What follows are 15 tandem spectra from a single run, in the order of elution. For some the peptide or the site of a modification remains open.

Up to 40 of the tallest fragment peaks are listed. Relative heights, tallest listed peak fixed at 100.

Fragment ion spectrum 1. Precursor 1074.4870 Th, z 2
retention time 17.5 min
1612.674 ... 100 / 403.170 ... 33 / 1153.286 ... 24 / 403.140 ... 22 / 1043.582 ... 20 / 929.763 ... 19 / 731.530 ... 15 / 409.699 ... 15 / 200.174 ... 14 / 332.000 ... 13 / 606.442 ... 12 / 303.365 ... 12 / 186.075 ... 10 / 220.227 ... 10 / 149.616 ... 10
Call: unknown
Precursor neutral mass: 2146.959 Da

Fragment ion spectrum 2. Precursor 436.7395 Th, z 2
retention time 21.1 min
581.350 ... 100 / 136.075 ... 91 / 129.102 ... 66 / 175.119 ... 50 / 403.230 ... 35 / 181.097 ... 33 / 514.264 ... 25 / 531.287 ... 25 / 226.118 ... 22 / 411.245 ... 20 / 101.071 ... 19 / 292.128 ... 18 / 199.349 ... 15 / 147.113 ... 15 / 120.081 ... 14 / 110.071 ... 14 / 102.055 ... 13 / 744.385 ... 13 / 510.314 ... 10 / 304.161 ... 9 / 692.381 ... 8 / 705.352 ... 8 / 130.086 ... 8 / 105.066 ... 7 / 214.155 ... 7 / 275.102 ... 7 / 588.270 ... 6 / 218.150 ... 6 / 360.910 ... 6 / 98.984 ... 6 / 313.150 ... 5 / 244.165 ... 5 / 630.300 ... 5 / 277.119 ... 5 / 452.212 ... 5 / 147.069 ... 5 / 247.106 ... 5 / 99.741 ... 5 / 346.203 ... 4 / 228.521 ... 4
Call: YQAVHVR (confidence 75%)
Precursor neutral mass: 871.464 Da
Fragment ions:
175.119 → y1
411.245 → y3
510.314 → y4
581.350 → y5
292.128 → b2
692.381 → y6-NH3
275.102 → b2-NH3
101.071 → immonium Q
110.071 → immonium H
136.075 → immonium Y

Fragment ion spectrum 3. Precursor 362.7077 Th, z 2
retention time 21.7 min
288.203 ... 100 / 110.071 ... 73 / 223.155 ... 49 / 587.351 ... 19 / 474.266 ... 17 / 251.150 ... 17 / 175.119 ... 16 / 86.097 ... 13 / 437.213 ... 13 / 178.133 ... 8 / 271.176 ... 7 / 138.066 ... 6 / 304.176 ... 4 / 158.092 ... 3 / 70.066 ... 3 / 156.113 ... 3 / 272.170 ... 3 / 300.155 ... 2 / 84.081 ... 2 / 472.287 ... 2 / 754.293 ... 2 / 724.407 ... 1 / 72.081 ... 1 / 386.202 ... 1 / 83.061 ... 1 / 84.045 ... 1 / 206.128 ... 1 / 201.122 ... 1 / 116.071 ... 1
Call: no peptide assigned
Precursor neutral mass: 723.401 Da

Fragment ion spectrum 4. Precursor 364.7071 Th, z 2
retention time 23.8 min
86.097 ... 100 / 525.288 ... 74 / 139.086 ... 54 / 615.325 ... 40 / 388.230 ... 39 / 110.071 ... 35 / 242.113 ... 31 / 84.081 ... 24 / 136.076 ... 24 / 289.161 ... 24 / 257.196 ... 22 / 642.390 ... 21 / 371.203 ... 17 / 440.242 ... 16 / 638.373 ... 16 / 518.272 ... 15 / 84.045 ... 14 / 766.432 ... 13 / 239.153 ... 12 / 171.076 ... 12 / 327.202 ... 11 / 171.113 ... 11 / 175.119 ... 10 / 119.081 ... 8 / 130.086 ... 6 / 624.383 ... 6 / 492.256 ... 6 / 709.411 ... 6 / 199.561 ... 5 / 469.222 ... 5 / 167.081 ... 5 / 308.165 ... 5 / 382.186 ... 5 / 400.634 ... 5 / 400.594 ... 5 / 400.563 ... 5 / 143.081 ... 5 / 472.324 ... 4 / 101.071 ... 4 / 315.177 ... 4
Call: IPGATNR (confidence 45%)
Precursor neutral mass: 727.400 Da
Fragment ions:
175.119 → y1
289.161 → y2
518.272 → y5
615.325 → y6
308.165 → y6²⁺
440.242 → b5
86.097 → immonium L/I

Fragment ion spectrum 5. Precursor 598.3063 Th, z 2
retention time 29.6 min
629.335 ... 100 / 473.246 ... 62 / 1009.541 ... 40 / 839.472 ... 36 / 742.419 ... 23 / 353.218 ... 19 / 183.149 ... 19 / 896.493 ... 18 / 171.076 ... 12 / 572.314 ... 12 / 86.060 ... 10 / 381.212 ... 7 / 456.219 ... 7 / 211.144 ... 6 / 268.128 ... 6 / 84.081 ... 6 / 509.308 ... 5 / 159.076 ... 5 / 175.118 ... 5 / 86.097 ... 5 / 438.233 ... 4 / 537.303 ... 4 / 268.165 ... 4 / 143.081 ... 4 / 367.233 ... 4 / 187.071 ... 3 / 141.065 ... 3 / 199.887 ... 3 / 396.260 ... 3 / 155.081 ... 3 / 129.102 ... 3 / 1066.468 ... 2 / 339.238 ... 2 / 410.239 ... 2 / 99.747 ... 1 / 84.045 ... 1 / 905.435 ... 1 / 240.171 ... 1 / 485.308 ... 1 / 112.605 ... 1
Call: unidentified
Precursor neutral mass: 1194.598 Da

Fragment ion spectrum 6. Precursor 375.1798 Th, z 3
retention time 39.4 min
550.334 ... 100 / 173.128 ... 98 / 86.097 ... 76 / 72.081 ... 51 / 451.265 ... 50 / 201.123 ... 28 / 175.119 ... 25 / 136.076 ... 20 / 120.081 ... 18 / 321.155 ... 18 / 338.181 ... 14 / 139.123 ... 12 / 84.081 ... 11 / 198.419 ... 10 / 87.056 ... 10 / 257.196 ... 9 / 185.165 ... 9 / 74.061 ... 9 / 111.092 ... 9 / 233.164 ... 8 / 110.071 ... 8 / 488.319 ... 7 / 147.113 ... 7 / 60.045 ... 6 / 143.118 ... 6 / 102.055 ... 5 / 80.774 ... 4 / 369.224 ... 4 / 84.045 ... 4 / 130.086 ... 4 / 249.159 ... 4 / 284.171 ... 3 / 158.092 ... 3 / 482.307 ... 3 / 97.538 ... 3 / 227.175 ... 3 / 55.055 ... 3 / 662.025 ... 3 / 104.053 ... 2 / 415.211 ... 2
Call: unknown
Precursor neutral mass: 1122.518 Da

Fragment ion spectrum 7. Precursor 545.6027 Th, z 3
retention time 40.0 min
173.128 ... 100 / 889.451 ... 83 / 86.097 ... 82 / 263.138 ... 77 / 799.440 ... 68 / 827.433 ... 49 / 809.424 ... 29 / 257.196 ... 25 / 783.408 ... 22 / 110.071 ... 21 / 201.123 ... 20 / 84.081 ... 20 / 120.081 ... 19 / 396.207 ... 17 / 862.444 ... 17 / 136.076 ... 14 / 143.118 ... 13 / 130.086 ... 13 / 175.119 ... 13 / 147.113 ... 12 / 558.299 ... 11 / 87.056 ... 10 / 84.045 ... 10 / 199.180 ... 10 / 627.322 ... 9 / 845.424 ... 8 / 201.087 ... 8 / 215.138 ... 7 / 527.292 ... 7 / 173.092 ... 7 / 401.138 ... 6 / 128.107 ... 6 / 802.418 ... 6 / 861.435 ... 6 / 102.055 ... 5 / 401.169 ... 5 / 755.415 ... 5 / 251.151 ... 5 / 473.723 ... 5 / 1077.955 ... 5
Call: none found
Precursor neutral mass: 1633.786 Da

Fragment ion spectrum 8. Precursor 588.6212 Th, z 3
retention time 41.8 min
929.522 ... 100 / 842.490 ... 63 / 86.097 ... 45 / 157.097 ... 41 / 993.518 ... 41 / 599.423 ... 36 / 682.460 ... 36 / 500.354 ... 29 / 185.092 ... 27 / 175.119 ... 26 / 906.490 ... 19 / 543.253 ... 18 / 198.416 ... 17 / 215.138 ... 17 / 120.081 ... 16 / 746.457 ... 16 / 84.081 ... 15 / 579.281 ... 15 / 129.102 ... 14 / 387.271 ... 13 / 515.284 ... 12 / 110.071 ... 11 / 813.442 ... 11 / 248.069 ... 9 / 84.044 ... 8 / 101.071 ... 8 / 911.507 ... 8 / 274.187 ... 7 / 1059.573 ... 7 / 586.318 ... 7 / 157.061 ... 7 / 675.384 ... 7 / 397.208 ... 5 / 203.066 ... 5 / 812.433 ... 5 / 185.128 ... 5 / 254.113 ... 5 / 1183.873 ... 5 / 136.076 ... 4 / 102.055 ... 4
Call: SDTSSDIFVHQTAISR (confidence 75%)
Precursor neutral mass: 1762.842 Da
Fragment ions:
175.119 → y1
675.384 → y6
812.433 → y7
911.507 → y8
203.066 → b2
84.044 → immonium Q-NH3
86.097 → immonium L/I
101.071 → immonium Q
110.071 → immonium H
120.081 → immonium F
Another precursor seems to contribute: SPSC(cam)M(ox)VLLVR, 2+, precursor 589.31. Ions: b2 185.092, y2 274.187, y3 387.271, y4 500.354, y5 599.423, y6 746.457, y7 906.490, y8 993.518

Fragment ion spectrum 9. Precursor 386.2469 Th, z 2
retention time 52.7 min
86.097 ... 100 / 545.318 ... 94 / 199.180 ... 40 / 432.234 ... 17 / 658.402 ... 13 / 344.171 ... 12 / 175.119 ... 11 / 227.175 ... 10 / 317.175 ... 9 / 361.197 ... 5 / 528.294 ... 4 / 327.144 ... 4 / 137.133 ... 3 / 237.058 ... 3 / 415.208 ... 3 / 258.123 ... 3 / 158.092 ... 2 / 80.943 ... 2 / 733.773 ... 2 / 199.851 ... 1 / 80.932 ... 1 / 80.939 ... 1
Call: no reliable match
Precursor neutral mass: 770.479 Da

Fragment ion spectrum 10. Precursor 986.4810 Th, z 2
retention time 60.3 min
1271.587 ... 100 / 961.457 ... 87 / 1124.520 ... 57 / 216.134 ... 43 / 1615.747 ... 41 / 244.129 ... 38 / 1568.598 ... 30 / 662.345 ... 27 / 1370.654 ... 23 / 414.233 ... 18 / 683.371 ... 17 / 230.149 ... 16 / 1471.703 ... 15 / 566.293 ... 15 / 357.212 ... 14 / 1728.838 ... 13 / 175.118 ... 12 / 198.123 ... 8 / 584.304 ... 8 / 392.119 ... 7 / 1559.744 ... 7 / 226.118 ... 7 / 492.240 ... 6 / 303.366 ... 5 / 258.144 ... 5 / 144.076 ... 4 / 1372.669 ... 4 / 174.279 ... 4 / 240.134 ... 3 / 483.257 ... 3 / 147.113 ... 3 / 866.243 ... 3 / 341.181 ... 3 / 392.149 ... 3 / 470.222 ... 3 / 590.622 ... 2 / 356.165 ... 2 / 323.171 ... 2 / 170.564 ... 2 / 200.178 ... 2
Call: no peptide assigned
Precursor neutral mass: 1970.947 Da

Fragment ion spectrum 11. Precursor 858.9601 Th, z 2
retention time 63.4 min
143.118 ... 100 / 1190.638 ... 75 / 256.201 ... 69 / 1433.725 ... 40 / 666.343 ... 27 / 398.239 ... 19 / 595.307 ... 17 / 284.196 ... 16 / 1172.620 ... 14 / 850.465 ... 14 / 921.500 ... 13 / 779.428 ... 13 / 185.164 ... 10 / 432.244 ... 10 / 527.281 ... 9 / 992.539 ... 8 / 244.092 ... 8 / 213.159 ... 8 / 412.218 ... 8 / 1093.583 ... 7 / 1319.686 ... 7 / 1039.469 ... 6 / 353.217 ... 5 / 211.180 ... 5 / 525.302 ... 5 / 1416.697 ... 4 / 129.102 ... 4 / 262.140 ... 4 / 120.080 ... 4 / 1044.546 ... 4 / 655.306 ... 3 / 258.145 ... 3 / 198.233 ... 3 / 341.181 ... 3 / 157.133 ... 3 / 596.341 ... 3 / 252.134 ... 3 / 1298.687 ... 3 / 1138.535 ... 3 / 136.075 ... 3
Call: AVISQHHRENLREK (confidence 50%)
Precursor neutral mass: 1715.906 Da
Fragment ions:
1433.725 → y11
284.196 → b3
129.102 → y1-H2O
258.145 → y2-H2O
1416.697 → y11-NH3
353.217 → b4-H2O
143.118 → a2
256.201 → a3
850.465 → p-NH3²⁺
185.164 → internal VI-CO
213.159 → internal VI
244.092 → internal EN

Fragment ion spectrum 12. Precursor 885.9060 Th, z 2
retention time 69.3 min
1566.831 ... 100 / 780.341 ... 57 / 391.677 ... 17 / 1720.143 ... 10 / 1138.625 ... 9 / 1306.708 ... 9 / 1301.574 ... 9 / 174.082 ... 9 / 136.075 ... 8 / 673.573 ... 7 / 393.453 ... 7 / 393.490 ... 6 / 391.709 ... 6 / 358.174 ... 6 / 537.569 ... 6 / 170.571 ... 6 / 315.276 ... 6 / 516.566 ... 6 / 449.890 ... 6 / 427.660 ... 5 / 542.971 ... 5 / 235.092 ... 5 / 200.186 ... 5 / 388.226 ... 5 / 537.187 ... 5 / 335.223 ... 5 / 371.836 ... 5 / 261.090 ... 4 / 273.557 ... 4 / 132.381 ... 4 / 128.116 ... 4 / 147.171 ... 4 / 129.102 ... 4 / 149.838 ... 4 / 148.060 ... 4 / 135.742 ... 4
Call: ELGTSFDQLPPYTSSE (confidence 60%)
Precursor neutral mass: 1769.797 Da
Fragment ions:
148.060 → y1
235.092 → y2
780.341 → y7
136.075 → immonium Y

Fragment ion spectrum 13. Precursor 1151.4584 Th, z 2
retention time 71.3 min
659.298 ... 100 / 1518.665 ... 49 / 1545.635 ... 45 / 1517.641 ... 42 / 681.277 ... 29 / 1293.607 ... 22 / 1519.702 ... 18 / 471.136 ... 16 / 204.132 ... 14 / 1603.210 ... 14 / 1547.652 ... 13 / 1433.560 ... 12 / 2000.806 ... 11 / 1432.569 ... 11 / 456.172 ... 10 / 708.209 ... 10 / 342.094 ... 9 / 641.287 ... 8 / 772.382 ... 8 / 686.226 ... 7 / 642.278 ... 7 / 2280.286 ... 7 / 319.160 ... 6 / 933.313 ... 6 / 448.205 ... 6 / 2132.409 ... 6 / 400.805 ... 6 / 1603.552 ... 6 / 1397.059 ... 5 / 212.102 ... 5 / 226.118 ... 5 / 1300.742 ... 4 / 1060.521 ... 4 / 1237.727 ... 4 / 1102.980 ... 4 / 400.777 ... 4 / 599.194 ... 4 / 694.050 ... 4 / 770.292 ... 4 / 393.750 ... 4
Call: not identified
Precursor neutral mass: 2300.902 Da

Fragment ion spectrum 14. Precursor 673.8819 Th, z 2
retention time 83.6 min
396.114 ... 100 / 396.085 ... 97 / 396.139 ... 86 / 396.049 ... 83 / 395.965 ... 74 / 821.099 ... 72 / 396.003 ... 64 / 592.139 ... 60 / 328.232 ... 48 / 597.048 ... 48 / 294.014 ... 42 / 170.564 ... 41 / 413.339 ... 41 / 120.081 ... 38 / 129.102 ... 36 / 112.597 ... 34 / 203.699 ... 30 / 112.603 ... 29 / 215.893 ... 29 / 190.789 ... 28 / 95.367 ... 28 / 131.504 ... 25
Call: unknown
Precursor neutral mass: 1345.749 Da

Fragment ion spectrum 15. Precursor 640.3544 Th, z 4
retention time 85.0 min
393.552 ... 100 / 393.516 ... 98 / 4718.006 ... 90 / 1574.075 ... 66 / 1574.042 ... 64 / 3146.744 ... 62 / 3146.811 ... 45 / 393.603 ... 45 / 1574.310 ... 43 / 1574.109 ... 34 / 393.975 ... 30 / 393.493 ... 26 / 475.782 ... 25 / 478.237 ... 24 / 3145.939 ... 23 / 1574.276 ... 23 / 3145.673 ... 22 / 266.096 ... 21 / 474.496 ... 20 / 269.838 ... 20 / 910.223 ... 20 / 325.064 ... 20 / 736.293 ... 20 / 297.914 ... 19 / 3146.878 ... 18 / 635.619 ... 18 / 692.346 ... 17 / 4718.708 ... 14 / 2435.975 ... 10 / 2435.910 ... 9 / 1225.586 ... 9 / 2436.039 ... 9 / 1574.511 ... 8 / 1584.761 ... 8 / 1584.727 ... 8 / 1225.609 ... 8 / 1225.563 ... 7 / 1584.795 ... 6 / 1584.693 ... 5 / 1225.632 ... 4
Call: no confident match
Precursor neutral mass: 2557.388 Da

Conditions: Sample source (organism): Schistosoma mansoni. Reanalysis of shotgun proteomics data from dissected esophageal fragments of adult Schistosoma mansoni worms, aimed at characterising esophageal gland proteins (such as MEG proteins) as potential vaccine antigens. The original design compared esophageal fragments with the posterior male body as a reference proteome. The sample: material: esophageal fragment of adult worm; time: adult, 45 days after mouse infection. Enzymatic digestion was performed using trypsin. The experiment used Q Exactive HF as its mass spectrometer.